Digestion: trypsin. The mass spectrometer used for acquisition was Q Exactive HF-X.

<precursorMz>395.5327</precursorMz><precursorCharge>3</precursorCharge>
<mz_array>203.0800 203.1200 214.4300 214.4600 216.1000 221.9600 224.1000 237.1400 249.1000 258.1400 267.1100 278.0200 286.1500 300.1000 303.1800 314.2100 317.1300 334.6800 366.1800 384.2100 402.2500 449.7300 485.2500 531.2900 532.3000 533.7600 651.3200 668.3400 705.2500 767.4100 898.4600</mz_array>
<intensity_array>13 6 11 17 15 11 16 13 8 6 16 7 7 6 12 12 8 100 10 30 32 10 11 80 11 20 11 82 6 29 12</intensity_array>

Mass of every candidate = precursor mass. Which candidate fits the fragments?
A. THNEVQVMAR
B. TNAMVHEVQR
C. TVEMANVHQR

Pick B, TNAMVHEVQR.

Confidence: 0.99
Identified fragments:
mz,ion
334.68,y5 2+
668.34,y5
531.29,y4
402.25,y3
384.21,y6 2+
767.41,y6
533.76,y9-NH3 2+
267.11,int HE
216.10,b2
303.18,y2
898.46,y7
485.25,y8 2+
651.32,y5-NH3
449.73,y7 2+
366.18,int VHE
249.10,int HE-H2O
317.13,int NAM
286.15,y2-NH3